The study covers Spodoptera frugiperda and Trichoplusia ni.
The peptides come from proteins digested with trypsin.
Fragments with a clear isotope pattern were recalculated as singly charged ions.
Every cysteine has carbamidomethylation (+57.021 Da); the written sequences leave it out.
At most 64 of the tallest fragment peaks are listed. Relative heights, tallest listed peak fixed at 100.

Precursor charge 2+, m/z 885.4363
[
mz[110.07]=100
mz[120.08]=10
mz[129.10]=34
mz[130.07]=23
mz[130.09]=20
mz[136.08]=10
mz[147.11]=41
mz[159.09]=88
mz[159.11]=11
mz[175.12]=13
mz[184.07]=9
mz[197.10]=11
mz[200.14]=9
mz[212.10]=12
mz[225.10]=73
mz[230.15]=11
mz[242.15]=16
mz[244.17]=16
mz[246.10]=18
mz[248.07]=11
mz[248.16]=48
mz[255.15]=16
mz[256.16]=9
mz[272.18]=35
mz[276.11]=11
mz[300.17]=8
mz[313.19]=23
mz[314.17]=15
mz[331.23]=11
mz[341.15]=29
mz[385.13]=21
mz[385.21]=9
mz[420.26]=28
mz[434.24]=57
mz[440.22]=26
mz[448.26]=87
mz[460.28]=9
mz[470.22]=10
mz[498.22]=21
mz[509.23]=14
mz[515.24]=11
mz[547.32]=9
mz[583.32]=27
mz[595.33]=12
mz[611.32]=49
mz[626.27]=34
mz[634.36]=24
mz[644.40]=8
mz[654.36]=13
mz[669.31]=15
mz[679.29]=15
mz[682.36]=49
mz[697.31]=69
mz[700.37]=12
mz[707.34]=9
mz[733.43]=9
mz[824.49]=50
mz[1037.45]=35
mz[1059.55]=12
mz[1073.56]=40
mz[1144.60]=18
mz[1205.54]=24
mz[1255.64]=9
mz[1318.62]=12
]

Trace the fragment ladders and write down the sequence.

The neutral mass calculated from the precursor m/z 885.4363 and charge 2+ is 1768.858 Da.

Start at 19.018 (water plus a proton) and follow the y series from the C-terminus:
y1 147.11: +128.09 = K
y2 248.16: +101.05 = T
y3 434.24: +186.08 = W
y4 547.32: +113.08 = L/I
y5 634.36: +87.04 = S
y6 733.43: +99.07 = V
y 1073.56: +340.13 = a gap, not read here
y 1144.60: +71.04 = A
From the final y ion to the full peptide (MH+): 625.27 = a gap, not read here

b ladder, read from the N-terminal end, beginning with a proton (1.007):
b2 225.10: +224.09 = a gap that fits H + S (order open)
b3 385.13: +160.03 = C(+57.02)
b4 498.22: +113.09 = L/I
b5 626.27: +128.05 = Q
b6 697.31: +71.04 = A
b 1037.45: +340.14 = a gap, not read here

Putting the steps together: <224.09>CLQA<340.14>VSLWTK. This is not a full sequence. I and L are not distinguished.

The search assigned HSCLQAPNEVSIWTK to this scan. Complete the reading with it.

The gap of 224.09 is HS, calculated 224.091.
The gap of 340.14 is PNE, calculated 340.138.
Whole peptide: calculated 1768.857 Da, measured 1768.858.

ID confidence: near certain
Ions assigned:
imm H: 110.07
imm W: 159.09
b2+: 225.10
b6+: 697.31
y3+: 434.24
y2+: 248.16
y1+: 147.11
y9+: 1073.56
b9+: 1037.45
internal IW-CO: 272.18
b5+: 626.27
y1-H2O+: 129.10
internal PNE: 341.15
y5+: 634.36
b11-H2O+: 1205.54
internal LQA: 313.19
b3+: 385.13
b4+: 498.22
y1-NH3+: 130.09
y10+: 1144.60
internal LQ: 242.15
b6-H2O+: 679.29
a6+: 669.31
b12-H2O+: 1318.62
internal PN: 212.10
internal SC: 248.07
y2-H2O+: 230.15
a2+: 197.10
y4+: 547.32
y6+: 733.43
internal IW: 300.17